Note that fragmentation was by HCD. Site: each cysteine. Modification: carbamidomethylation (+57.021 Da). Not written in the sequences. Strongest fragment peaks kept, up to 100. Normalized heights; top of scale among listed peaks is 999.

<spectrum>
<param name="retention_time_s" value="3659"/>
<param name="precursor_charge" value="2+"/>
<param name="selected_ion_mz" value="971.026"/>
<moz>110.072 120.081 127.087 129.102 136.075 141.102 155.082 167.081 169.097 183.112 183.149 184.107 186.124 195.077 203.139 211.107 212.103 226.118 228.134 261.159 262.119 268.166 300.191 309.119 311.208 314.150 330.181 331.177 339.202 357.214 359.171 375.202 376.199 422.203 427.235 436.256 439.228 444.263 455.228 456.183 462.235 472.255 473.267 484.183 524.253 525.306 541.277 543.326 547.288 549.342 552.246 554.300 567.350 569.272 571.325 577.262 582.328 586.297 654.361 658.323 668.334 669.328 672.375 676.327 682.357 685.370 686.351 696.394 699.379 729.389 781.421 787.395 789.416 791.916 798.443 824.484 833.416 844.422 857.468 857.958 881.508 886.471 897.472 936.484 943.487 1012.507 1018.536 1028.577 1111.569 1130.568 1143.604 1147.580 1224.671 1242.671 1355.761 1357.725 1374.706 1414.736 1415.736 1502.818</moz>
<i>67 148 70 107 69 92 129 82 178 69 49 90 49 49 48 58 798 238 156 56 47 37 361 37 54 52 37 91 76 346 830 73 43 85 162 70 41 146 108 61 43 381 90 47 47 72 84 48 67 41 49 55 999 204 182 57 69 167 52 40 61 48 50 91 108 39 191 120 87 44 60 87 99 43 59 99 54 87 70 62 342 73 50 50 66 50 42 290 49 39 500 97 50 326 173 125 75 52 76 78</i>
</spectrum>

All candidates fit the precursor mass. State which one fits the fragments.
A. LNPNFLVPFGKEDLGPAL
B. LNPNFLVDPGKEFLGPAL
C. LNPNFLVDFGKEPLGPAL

C, that is, LNPNFLVDFGKEPLGPAL.

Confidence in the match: almost certain, 99%
Fragment assignments: imm F (120.081), internal-GP-CO (127.087), internal-PA-CO (141.102), internal-GP (155.082), internal-PA (169.097), internal-NP-CO (184.107), internal-GK (186.124), y2 (203.139), b2-NH3 (211.107), internal-NP (212.103), internal-GPA (226.118), b2 (228.134), internal-FL (261.159), internal-NF (262.119), internal-PLG (268.166), y3 (300.191), y4-H2O (339.202), y4 (357.214), internal-PNF (359.171), internal-NFL (375.202), b4-NH3 (422.203), internal-PLGPA (436.256), b4 (439.228), internal-FGKE (462.235), internal-PNFL (472.255), y6 (567.350), b5-NH3 (569.272), internal-PNFLV (571.325), b5 (586.297), b6-NH3 (682.357), internal-PNFLVD (686.351), y7 (696.394), b6 (699.379), b7-NH3 (781.421), b7 (798.443), y8 (824.484), y16²⁺ (857.468), y9 (881.508), y10 (1028.577), y11 (1143.604), y12-H2O (1224.671), y12 (1242.671), y13 (1355.761), b12 (1374.706), y14 (1502.818)